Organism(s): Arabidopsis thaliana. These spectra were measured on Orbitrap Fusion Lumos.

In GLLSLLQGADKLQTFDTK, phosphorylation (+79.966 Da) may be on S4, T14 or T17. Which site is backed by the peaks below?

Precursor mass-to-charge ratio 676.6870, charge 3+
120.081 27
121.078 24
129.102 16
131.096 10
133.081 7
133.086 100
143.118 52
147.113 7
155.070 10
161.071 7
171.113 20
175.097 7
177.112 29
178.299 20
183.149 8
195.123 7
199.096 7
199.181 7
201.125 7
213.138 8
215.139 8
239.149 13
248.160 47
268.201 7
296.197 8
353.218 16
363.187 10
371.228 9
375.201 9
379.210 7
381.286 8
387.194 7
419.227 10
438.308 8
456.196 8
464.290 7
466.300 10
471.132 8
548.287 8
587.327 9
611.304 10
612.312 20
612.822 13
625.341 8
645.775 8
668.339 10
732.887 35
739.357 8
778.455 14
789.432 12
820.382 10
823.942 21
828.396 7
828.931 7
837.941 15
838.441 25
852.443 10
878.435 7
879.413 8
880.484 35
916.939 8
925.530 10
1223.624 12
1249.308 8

Evidence: y11 2+ at 612.312, y13 2+ at 732.887 and y14 2+ at 789.432. Fits S4. Does not fit T14. For y2 at 248.160, y11 2+ at 612.312 and y13 2+ at 732.887, S4 gives a match and placement on T17 gives none. Position of the modification: S4. Written out: GLLS[Phospho]LLQGADKLQTFDTK.

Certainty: 99%
Marked peaks: a2 at 143.118, y2 at 248.160, y16-H3PO4 2+ at 880.484, y13 2+ at 732.887, imm(F) at 120.081, y15-H3PO4 2+ at 823.942, y11 2+ at 612.312, b2 at 171.113, y1-H2O at 129.102, b4-H3PO4 at 353.218, y11 2+ iso1 at 612.822, y14 2+ at 789.432, y11 at 1223.624, y7 at 852.443, b5-H3PO4 at 466.300, y3 at 363.187, y5 at 611.304, y9 2+ at 548.287, y6 at 739.357, y1 at 147.113